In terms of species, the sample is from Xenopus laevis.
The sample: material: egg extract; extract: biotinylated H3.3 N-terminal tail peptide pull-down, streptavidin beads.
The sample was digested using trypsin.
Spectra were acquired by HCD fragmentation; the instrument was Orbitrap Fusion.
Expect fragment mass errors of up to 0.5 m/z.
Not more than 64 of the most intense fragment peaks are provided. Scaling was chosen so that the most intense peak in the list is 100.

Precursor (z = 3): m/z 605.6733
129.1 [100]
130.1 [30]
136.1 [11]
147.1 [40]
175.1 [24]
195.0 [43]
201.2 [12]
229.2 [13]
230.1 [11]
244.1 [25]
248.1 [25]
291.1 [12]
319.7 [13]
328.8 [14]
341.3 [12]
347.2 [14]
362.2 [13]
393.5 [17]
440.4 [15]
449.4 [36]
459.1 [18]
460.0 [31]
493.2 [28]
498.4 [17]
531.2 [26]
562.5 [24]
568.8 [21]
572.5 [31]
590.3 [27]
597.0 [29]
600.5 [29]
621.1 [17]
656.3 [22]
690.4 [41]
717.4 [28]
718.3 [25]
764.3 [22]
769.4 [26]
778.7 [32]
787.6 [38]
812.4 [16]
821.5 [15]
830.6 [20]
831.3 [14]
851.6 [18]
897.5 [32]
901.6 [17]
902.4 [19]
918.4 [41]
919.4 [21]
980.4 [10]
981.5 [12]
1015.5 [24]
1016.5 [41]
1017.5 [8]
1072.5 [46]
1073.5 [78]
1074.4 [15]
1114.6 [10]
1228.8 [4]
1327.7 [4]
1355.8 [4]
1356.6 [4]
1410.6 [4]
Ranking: {"LKERLEQPMTEIVTK": "secure"}
PTMs: none | Chemical formula: C79H139N21O25S | Monoisotopic mass: 1813.9972 Da | Explained intensity: 34% | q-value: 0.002 | Residues whose order the peaks leave open: E3-E6, T10-E11
Annotated peaks:
129.1 [100] [y1-18]
130.1 [30] [?]
136.1 [11] [?]
147.1 [40] [y1]
175.1 [24] [?]
195.0 [43] [?]
201.2 [12] [?]
229.2 [13] [?]
230.1 [11] [?]
244.1 [25] [?]
248.1 [25] [y2]
291.1 [12] [?]
319.7 [13] [?]
328.8 [14] [?]
341.3 [12] [?]
347.2 [14] [y3]
362.2 [13] [?]
393.5 [17] [?]
440.4 [15] [b7-18^2]
449.4 [36] [b7^2]
459.1 [18] [?]
460.0 [31] [y8^2]
493.2 [28] [?]
498.4 [17] [?]
531.2 [26] [?]
562.5 [24] [?]
568.8 [21] [?]
572.5 [31] [?]
590.3 [27] [?]
597.0 [29] [?]
600.5 [29] [?]
621.1 [17] [?]
656.3 [22] [?]
690.4 [41] [y6]
717.4 [28] [?]
718.3 [25] [?]
764.3 [22] [?]
769.4 [26] [b6]
778.7 [32] [?]
787.6 [38] [y13^2]
812.4 [16] [?]
821.5 [15] [y7]
830.6 [20] [?]
831.3 [14] [?]
851.6 [18] [y14^2]
897.5 [32] [b7]
901.6 [17] [?]
902.4 [19] [?]
918.4 [41] [y8]
919.4 [21] [y8+i]
980.4 [10] [?]
981.5 [12] [?]
1015.5 [24] [?]
1016.5 [41] [?]
1017.5 [8] [?]
1072.5 [46] [?]
1073.5 [78] [?]
1074.4 [15] [?]
1114.6 [10] [?]
1228.8 [4] [?]
1327.7 [4] [a11]
1355.8 [4] [b11]
1356.6 [4] [?]
1410.6 [4] [?]